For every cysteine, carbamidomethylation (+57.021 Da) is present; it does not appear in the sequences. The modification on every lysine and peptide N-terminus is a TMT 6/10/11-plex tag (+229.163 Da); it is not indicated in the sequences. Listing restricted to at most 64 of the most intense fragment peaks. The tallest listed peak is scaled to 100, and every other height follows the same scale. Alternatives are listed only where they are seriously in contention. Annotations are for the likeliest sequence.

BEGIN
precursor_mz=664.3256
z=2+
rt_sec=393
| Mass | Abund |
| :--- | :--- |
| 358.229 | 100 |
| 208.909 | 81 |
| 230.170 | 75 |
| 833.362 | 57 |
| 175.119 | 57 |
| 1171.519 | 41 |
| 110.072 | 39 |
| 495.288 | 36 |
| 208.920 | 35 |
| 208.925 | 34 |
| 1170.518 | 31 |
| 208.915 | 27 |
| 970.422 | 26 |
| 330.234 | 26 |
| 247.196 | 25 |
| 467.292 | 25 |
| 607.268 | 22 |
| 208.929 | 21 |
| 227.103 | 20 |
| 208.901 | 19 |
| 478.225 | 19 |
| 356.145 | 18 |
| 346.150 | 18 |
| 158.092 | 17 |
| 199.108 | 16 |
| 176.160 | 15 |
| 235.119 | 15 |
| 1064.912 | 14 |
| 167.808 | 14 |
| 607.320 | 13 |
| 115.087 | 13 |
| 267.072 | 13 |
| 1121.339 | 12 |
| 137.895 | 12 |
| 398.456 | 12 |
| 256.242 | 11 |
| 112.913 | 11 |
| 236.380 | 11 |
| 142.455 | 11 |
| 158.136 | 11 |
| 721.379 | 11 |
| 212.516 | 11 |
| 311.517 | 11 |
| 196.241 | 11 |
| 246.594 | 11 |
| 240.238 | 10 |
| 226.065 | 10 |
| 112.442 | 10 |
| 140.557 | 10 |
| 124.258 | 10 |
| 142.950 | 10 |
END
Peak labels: 175.119 -> y1 +R; 478.225 -> y4 +SSE; 607.268 -> y5 +E; 833.362 -> y7 +PE; 970.422 -> y8 +H; 358.229 -> b1 +Q; 495.288 -> b2 +H; 721.379 -> b4 +PE; 158.092 -> y1-17; 330.234 -> a1; 467.292 -> a2; 356.145 -> PEE internal; 110.072 -> Imm-H; 230.170 -> cleaved tag
Top candidate: QHPEESSER
Reliability: firm, 98%
Chemical formula: C51[13C]4H87N16[15N]O21 | Calculated mass: 1326.6367 Da | Share of listed intensity explained: 44% | Bonds covered: 5 of 8 | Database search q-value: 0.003 | Observed mass: 1326.637 Da

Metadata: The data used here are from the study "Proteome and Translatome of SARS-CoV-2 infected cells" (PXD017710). In terms of species, the sample is from Homo sapiens. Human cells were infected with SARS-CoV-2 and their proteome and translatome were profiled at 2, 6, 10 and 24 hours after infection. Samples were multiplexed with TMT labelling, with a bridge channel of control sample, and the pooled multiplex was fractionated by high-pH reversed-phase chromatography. Proteolytic enzyme: trypsin. The instrument in this experiment was Q Exactive HF; ions were fragmented by HCD.